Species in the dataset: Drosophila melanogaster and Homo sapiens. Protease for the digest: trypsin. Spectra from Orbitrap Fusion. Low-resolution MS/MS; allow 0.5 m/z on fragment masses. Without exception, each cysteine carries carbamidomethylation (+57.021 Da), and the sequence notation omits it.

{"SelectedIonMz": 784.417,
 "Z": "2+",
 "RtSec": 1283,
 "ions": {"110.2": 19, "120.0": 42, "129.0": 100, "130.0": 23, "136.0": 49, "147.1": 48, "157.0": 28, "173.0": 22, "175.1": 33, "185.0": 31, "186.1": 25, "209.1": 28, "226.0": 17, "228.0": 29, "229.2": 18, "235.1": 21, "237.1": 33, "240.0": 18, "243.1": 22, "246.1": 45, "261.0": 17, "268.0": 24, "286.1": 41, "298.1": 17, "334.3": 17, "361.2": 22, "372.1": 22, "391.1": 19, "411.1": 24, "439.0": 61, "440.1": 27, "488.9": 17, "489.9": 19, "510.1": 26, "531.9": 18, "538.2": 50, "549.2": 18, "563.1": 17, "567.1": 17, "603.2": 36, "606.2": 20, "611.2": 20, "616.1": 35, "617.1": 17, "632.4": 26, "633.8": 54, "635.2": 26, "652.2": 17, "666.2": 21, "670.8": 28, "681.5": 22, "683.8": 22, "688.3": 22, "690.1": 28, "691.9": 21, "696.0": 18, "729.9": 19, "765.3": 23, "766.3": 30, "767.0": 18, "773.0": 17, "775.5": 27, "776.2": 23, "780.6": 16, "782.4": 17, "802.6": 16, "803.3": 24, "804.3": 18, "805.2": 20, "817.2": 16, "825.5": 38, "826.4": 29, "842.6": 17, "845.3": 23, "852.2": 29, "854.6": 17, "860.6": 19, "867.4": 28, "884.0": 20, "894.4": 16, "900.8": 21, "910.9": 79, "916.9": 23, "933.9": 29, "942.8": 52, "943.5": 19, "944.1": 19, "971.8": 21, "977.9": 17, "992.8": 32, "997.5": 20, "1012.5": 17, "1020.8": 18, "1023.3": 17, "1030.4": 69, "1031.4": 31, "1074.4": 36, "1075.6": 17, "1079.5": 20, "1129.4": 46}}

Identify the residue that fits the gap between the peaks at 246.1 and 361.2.
Subtraction gives 115.1, which matches the residue mass of aspartate (D) (115.0).

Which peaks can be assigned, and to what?
147.1: y1 +K, 246.1: y2 +V, 361.2: y3 +D, 603.2: y5 +NQ, 803.3: y7 +SL, 1030.4: y9 +NL, 1129.4: y10 +V, 633.8: y11 2+ +H, 439.0: b4, 538.2: b5 +V, 652.2: b6 +N, 765.3: b7 +L, 852.2: b8 +S, 1079.5: b10 +LN, 129.0: y1-H2O, 228.0: y2-H2O, 635.2: b6-NH3, 411.1: a4, 510.1: a5, 775.5: prec-H2O 2+, 1031.4: y9 isotope

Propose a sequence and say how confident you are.
* GMIHVNLSLNQDVK (firm, 99%)